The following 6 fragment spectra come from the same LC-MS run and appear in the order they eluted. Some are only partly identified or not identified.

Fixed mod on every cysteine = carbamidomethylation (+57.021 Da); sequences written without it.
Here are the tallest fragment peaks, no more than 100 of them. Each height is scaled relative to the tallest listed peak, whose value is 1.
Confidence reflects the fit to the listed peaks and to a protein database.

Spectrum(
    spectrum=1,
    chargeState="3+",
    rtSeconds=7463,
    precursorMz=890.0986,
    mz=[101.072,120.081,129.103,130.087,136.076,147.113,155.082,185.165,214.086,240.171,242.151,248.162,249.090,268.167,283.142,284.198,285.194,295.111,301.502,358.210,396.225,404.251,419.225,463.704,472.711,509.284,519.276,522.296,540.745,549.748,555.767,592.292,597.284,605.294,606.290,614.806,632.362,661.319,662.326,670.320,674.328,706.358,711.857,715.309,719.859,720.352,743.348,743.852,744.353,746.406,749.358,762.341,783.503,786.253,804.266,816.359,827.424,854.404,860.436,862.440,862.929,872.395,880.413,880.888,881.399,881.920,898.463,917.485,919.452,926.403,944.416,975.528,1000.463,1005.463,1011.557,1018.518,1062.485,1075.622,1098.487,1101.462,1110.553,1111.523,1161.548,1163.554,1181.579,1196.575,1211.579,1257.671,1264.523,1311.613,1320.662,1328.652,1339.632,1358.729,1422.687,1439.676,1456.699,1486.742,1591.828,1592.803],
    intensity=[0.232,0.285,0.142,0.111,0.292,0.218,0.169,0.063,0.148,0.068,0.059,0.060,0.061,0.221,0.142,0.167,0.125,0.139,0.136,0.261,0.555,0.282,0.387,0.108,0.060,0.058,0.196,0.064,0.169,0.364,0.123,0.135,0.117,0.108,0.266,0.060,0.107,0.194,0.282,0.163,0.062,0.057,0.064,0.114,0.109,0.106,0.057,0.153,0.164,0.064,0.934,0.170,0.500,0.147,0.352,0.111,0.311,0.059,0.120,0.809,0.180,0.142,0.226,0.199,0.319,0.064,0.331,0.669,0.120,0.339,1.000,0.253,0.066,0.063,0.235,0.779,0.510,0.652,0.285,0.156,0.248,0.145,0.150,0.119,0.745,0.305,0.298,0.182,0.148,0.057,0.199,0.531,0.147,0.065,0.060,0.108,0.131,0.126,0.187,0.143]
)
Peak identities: 101.072 (imm Q) | 120.081 (imm F) | 129.103 (y(1)-H2O) | 130.087 (y(1)-NH3) | 136.076 (imm Y) | 147.113 (y(1)) | 155.082 (int. PG) | 242.151 (int. LQ) | 249.090 (b(2)) | 268.167 (int. PGL) | 283.142 (int. QPG) | 396.225 (int. QPGL) | 404.251 (y(4)) | 463.704 (b(8)-H2O 2+) | 472.711 (b(8) 2+) | 519.276 (y(5)) | 540.745 (b(10)-H2O 2+) | 549.748 (b(10) 2+) | 597.284 (b(11)-H2O 2+) | 606.290 (b(11) 2+) | 632.362 (y(6)) | 661.319 (b(12)-H2O 2+) | 670.320 (b(12) 2+) | 706.358 (int. PGLQFY) | 715.309 (b(6)) | 719.859 (y(13)-H2O 2+) | 720.352 (y(13)-NH3 2+) | 743.852 (b(13) 2+) | 744.353 (b(13) 2+ isotope) | 746.406 (y(7)) | 816.359 (b(7)) | 862.440 (y(16) 2+) | 880.413 (b(8)-CH4SO) | 926.403 (b(8)-H2O) | 944.416 (b(8)) | 1018.518 (y(10)) | 1098.487 (b(10)) | 1181.579 (y(11)) | 1211.579 (b(11)) | 1311.613 (y(12)-NH3) | 1328.652 (y(12)) | 1339.632 (b(12)) | 1439.676 (y(13)-NH3) | 1456.699 (y(13))
Matches:
1. TM[Oxidation]EVHTTQPGLQFYTGNNLDGSLK selected as M+1 (prob. 99%)
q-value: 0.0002; Taxon: Gallus gallus

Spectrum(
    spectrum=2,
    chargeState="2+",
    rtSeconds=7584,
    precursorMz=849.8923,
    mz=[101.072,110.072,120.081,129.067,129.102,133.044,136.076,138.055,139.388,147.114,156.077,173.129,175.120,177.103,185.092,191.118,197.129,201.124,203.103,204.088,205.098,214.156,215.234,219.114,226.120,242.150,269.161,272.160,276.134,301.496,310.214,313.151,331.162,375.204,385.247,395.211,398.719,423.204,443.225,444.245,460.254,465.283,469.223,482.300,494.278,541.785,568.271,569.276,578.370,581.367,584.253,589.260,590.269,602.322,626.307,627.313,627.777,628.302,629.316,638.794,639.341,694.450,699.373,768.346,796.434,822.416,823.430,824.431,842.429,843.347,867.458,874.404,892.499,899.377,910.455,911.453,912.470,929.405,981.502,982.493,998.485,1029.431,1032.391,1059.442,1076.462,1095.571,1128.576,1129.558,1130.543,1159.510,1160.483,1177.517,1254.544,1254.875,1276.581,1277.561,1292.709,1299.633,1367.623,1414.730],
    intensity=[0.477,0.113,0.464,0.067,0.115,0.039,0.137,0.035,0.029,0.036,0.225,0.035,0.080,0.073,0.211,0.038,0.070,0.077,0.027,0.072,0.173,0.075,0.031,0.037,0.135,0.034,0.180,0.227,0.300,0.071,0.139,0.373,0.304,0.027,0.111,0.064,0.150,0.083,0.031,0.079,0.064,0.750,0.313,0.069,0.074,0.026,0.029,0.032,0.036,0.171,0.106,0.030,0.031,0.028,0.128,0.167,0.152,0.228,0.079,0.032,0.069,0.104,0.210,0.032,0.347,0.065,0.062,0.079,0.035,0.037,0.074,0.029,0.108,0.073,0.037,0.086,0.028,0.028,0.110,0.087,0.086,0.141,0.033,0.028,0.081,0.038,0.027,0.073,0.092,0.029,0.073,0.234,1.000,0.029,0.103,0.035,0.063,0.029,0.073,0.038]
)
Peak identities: 101.072 (imm Q) | 133.044 (imm C(cam)) | 136.076 (imm Y) | 175.120 (y(1)) | 185.092 (b(2)-H2O) | 203.103 (b(2)) | 313.151 (b(3)-H2O) | 331.162 (b(3)) | 444.245 (b(4)) | 469.223 (y(3)) | 584.253 (y(4)) | 627.777 (y(9) 2+) | 843.347 (y(6)) | 1029.431 (y(7)) | 1254.544 (y(9)) | 1367.623 (y(10))
Matches:
1. TTQIPQWCVDYMR selected as M+1 (prob. 99%)
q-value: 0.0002

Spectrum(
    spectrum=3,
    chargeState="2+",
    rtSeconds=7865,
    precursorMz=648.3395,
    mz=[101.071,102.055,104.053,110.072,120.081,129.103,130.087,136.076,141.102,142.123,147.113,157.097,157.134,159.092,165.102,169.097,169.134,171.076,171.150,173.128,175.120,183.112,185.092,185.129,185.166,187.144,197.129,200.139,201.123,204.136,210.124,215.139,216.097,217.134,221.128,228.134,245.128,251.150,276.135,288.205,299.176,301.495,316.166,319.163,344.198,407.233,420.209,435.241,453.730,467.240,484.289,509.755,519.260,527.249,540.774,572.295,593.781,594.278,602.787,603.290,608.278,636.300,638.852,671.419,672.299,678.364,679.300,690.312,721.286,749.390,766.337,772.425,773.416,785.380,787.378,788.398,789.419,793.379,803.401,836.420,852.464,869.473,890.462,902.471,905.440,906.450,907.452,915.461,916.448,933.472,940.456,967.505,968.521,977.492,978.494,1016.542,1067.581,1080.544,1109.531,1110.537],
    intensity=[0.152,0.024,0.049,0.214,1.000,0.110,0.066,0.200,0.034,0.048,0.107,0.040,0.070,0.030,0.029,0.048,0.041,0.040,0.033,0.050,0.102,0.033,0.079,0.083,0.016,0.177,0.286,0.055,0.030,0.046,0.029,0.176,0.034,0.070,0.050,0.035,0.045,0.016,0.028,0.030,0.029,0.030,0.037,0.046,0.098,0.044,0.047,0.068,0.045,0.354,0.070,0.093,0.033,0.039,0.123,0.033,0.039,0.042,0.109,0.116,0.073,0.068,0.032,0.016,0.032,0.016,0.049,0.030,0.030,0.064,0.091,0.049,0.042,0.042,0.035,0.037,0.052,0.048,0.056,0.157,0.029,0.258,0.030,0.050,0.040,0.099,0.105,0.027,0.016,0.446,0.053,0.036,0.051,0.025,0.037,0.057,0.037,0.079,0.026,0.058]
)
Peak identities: 104.053 (imm M) | 120.081 (imm F) | 129.103 (y(1)-H2O) | 130.087 (y(1)-NH3) | 147.113 (y(1)) | 157.097 (int. PS-CO) | 173.128 (int. SI-CO) | 183.112 (int. SI-H2O) | 185.092 (int. PS) | 187.144 (a(2)) | 197.129 (b(2)-H2O) | 200.139 (int. IN-CO) | 201.123 (int. SI) | 215.139 (b(2)) | 217.134 (int. FP-CO) | 228.134 (int. IN) | 245.128 (int. FP) | 344.198 (b(3)-H2O) | 407.233 (y(3)) | 435.241 (y(8)-CH4SO 2+) | 467.240 (y(8) 2+) | 527.249 (int. PSIND) | 540.774 (y(9) 2+) | 636.300 (y(5)) | 749.390 (y(6)) | 772.425 (y(7)-CH4SO) | 773.416 (b(7)) | 836.420 (y(7)) | 869.473 (y(8)-CH4SO) | 915.461 (y(8)-H2O) | 916.448 (y(8)-NH3) | 933.472 (y(8)) | 1016.542 (y(9)-CH4SO) | 1080.544 (y(9))
Matches:
1. ITFPSINDM[Oxidation]IK selected as M+1 (prob. 99%)
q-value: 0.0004; Taxon: Gallus gallus

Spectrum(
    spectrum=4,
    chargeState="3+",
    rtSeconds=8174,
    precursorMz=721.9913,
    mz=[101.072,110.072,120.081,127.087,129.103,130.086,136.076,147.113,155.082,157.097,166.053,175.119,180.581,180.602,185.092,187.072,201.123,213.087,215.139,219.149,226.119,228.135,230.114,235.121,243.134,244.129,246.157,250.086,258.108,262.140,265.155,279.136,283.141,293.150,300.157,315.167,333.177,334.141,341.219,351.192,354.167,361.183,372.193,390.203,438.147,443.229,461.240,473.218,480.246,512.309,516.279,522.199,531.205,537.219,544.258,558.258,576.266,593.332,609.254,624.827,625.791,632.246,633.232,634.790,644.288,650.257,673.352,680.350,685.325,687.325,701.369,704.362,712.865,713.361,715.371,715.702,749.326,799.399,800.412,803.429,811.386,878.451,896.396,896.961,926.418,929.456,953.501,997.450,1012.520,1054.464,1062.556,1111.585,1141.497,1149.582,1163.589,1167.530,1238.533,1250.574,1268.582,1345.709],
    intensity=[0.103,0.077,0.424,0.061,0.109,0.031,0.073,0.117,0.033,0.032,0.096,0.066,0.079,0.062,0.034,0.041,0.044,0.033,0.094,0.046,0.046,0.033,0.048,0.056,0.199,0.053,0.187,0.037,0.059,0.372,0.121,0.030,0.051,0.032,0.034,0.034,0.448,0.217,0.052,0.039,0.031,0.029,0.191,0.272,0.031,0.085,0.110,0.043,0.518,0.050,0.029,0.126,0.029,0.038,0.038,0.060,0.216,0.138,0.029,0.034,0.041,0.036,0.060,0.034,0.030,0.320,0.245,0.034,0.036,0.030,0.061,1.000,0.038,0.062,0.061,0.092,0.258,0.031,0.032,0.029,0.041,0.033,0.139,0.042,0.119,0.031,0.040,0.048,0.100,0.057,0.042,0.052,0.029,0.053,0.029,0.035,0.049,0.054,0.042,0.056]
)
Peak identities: 101.072 (imm Q) | 110.072 (imm H) | 120.081 (imm F) | 127.087 (a(2)) | 155.082 (b(2)) | 175.119 (y(1)) | 246.157 (y(2)) | 283.141 (b(3)) | 361.183 (y(3)) | 531.205 (int. FHMD) | 625.791 (b(12)-H2O 2+) | 632.246 (y(5)-H2O) | 633.232 (y(5)-NH3) | 634.790 (b(12) 2+) | 650.257 (y(5)) | 680.350 (b(6)) | 749.326 (y(6)) | 811.386 (b(7)) | 896.396 (y(7)) | 926.418 (b(8)) | 997.450 (y(8)) | 1054.464 (y(9)) | 1141.497 (y(10)) | 1167.530 (b(11)) | 1238.533 (y(11)) | 1250.574 (b(12)-H2O) | 1268.582 (b(12))
Matches:
1. GPQLFHMDPSGTFVQ[Deamidated]CDAR (prob. 70%)

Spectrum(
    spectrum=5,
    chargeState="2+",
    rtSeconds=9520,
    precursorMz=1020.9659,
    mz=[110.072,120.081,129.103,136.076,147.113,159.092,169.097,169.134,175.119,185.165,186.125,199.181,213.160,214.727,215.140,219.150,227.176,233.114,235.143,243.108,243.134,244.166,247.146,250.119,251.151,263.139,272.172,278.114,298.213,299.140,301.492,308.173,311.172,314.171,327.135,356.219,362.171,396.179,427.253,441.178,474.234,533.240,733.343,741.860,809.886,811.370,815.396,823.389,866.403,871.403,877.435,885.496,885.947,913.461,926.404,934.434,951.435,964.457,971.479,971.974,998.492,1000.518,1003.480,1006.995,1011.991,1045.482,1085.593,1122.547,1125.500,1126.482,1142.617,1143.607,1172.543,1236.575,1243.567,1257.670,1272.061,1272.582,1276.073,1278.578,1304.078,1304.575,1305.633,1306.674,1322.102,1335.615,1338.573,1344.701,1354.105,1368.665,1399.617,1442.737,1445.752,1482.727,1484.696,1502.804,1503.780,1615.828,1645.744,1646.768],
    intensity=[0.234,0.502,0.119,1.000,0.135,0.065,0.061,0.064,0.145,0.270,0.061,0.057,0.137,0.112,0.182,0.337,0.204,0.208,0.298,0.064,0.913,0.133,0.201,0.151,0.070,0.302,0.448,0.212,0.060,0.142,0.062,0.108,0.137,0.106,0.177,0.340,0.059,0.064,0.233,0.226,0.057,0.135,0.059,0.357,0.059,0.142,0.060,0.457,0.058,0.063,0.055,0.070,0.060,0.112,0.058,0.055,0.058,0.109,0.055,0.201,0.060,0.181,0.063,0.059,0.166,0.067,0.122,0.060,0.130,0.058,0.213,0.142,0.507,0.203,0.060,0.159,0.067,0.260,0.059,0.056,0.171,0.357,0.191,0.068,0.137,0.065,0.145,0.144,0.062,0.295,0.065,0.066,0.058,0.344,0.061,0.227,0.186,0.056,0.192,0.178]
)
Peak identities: 110.072 (imm H) | 120.081 (imm F) | 136.076 (imm Y) | 219.150 (a(2)) | 233.114 (y(2)) | 247.146 (b(2)) | 311.172 (int. PVN) | 362.171 (b(3)) | 396.179 (y(3)) | 441.178 (int. NYY) | 474.234 (int. PVNY) | 733.343 (b(14)-NH3 2+) | 741.860 (b(14) 2+) | 823.389 (b(15) 2+) | 913.461 (b(8)) | 1172.543 (b(11)) | 1368.665 (b(13)) | 1482.727 (b(14))
Matches:
1. FVDGLMIHSGDPVNYYVD (prob. 70%)

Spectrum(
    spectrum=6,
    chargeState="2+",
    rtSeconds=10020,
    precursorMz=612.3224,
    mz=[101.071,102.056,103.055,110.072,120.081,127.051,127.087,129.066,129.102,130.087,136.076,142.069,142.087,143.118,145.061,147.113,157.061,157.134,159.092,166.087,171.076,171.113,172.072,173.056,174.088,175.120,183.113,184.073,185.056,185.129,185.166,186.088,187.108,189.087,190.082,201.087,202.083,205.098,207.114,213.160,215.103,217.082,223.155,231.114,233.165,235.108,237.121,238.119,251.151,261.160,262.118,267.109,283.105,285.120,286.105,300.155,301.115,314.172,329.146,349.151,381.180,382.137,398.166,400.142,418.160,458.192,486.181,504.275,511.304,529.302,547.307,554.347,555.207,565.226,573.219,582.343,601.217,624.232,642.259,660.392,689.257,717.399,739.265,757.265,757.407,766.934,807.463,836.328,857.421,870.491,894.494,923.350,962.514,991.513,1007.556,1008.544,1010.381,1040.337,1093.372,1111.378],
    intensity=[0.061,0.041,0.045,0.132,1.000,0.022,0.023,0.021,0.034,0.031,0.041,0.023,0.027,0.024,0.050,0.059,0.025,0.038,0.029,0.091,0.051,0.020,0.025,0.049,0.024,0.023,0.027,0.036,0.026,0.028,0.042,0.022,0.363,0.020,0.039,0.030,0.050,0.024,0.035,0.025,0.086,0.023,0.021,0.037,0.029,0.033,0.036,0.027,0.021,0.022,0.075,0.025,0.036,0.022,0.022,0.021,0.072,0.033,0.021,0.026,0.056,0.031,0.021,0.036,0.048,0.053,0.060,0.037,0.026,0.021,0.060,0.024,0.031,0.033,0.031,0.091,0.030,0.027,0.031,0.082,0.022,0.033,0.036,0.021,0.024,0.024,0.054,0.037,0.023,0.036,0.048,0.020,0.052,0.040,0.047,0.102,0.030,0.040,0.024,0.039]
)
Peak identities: 102.056 (imm E) | 120.081 (imm F) | 129.102 (y(1)-H2O) | 130.087 (y(1)-NH3) | 147.113 (y(1)) | 187.108 (a(2)) | 215.103 (b(2)) | 314.172 (int. ALE) | 329.146 (b(3)) | 349.151 (int. NSF) | 398.166 (b(4)-H2O) | 529.302 (y(5)-H2O) | 547.307 (y(5)) | 660.392 (y(6)) | 807.463 (y(7)) | 894.494 (y(8)) | 991.513 (y(9)-NH3) | 1008.544 (y(9))
Matches:
1. DVNSFLSALEK selected as M+1 (prob. 99%)
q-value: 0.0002

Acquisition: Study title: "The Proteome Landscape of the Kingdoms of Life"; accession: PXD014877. Recorded for this sample: organism: Gallus gallus; fraction: high-pH fraction 7. Proteins were digested with trypsin. Fragmentation was carried out by HCD, with Q Exactive as the instrument.